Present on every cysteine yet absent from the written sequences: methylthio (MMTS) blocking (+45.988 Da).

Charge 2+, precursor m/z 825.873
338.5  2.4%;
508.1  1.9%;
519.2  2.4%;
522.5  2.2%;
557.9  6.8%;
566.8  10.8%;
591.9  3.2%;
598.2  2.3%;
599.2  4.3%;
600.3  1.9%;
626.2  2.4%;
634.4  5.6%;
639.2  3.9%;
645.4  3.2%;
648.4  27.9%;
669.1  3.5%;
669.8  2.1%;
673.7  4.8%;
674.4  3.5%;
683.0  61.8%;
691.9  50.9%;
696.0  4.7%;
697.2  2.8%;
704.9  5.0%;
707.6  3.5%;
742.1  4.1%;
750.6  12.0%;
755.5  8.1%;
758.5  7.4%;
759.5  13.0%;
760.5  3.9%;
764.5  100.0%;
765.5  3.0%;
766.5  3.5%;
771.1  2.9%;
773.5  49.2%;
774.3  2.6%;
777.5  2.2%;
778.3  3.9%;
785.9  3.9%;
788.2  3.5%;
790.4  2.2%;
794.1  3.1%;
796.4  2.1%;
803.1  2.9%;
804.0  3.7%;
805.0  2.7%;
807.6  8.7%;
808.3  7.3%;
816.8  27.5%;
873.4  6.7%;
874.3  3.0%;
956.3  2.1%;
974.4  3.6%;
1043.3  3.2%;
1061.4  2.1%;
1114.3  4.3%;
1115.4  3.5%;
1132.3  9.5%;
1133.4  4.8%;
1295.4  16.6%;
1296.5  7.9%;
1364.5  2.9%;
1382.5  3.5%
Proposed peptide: IEQHHLDTSAYSYS, firm
Calculated monoisotopic mass: 1649.7322 Da
Bond coverage: 10 of 13
Neutral mass: 1649.731 Da
Order taken from the database: I1-H4
Fragment assignments:
338.5  2.4% = ?;
508.1  1.9% = b4+;
519.2  2.4% = y4+;
522.5  2.2% = ?;
557.9  6.8% = ?;
566.8  10.8% = b10++;
591.9  3.2% = ?;
598.2  2.3% = ?;
599.2  4.3% = ?;
600.3  1.9% = ?;
626.2  2.4% = ?;
634.4  5.6% = ?;
639.2  3.9% = ?;
645.4  3.2% = b5+;
648.4  27.9% = b11++;
669.1  3.5% = ?;
669.8  2.1% = ?;
673.7  4.8% = ?;
674.4  3.5% = ?;
683.0  61.8% = b12-H2O++;
691.9  50.9% = b12++;
696.0  4.7% = ?;
697.2  2.8% = ?;
704.9  5.0% = ?;
707.6  3.5% = ?;
742.1  4.1% = ?;
750.6  12.0% = ?;
755.5  8.1% = ?;
758.5  7.4% = b6+;
759.5  13.0% = ?;
760.5  3.9% = ?;
764.5  100.0% = b13-H2O++;
765.5  3.0% = ?;
766.5  3.5% = ?;
771.1  2.9% = ?;
773.5  49.2% = b13++;
774.3  2.6% = ?;
777.5  2.2% = ?;
778.3  3.9% = y7+;
785.9  3.9% = ?;
788.2  3.5% = ?;
790.4  2.2% = ?;
794.1  3.1% = ?;
796.4  2.1% = ?;
803.1  2.9% = ?;
804.0  3.7% = ?;
805.0  2.7% = ?;
807.6  8.7% = ?;
808.3  7.3% = ?;
816.8  27.5% = precursor-H2O++;
873.4  6.7% = b7+;
874.3  3.0% = b7+ isotope;
956.3  2.1% = b8-H2O+;
974.4  3.6% = b8+;
1043.3  3.2% = b9-H2O+;
1061.4  2.1% = b9+;
1114.3  4.3% = b10-H2O+;
1115.4  3.5% = ?;
1132.3  9.5% = b10+;
1133.4  4.8% = b10+ isotope;
1295.4  16.6% = b11+;
1296.5  7.9% = b11+ isotope;
1364.5  2.9% = b12-H2O+;
1382.5  3.5% = b12+

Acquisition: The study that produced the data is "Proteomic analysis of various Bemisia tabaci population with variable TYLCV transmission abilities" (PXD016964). The sample was taken from Bemisia tabaci. Conditions of this sample: material: whole adult insects; medium: cotton seedlings. Digestion was done with trypsin. What were the spectra measured on? LTQ Orbitrap Velos. The fragment scans are low resolution (about ±0.5 m/z).